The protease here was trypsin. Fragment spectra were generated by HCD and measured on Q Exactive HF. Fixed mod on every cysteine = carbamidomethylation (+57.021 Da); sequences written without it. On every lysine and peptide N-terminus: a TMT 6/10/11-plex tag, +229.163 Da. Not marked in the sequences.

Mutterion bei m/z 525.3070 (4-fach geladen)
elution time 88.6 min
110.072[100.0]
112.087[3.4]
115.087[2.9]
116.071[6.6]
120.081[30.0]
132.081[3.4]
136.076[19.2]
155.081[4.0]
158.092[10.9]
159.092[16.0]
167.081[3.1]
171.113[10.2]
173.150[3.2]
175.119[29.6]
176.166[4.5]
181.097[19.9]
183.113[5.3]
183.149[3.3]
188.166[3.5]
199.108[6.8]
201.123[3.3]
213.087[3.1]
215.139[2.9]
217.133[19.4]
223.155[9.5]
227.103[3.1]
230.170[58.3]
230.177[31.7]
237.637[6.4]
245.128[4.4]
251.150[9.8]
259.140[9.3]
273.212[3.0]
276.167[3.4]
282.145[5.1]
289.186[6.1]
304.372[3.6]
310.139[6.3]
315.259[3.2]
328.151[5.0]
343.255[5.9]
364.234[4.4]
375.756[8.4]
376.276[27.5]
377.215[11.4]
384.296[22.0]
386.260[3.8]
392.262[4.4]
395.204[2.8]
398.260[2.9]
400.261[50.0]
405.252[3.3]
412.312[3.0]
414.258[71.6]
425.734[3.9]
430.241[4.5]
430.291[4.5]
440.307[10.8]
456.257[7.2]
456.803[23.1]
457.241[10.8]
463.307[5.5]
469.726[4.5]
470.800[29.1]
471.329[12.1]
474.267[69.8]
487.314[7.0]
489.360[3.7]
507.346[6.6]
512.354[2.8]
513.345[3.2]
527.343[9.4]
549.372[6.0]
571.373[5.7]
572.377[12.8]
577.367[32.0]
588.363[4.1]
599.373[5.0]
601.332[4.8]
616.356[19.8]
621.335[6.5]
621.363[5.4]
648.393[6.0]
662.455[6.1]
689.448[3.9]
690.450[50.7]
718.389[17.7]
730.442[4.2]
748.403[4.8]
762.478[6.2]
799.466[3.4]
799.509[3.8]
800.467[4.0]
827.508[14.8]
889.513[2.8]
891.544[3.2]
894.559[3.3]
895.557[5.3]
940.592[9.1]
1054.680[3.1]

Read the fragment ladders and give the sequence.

Neutral mass 2097.199 Da (precursor m/z 525.3070, 4+).

Take water plus a proton (19.018) as the start and read the y series from the C-terminus:
y1 175.119: +156.101 = R
y2 276.167: +101.048 = T
y3 377.215: +101.048 = T
y4 474.267: +97.052 = P
y5 621.335: +147.068 = F
y6 718.389: +97.054 = P
Step from the final y ion to the whole peptide (MH+): 1379.82 = residues not identified by this step

b ions read from the N-terminal end; the starting point is a proton (1.007):
b2 440.307: +439.300 = possibly L/I + P, after taking off the terminal +229.16 (order not shown)
b3 577.367: +137.060 = H
b4 690.450: +113.083 = L/I
b5 827.508: +137.058 = H
b6 940.592: +113.084 = L/I

Joining the ladders at b 940.592 and y 718.389: 440.23 = residues not identified by this step

These steps get as far as [439.300 Da]HLHL[440.23 Da]PFPTTR, leaving the gaps open. I and L are not distinguished.

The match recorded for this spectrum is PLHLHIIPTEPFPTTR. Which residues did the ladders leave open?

439.300 = [TMT6plex]-PL (calculated 439.300)
440.23 = IPTE (calculated 440.227)
Whole peptide: calculated 2097.194 Da, measured 2097.199.

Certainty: firm, 99%
Assignments: 110.07 imm H; 112.09 imm R-NH3; 120.08 imm F; 158.09 y1-NH3; 171.11 internal PT-CO; 175.12 y1; 181.10 internal PT-H2O; 199.11 internal PT; 217.13 internal PF-CO; 223.16 internal LH-CO; 227.10 internal EP; 230.17 whole tag; 237.64 y4(2+); 245.13 internal PF; 251.15 internal LH; 259.14 y2-NH3; 276.17 y2; 289.19 b3(2+); 310.14 internal PTE-H2O; 328.15 internal PTE; 364.23 internal LHL; 377.22 y3; 405.25 b5-H2O(2+); 412.31 a2; 414.26 b5(2+); 440.31 b2; 456.26 y4-H2O; 457.24 y4-NH3; 470.80 b6(2+); 474.27 y4; 527.34 b7(2+); 549.37 a3; 577.37 b3; 621.34 y5; 662.46 a4; 690.45 b4; 718.39 y6; 799.51 a5; 827.51 b5; 940.59 b6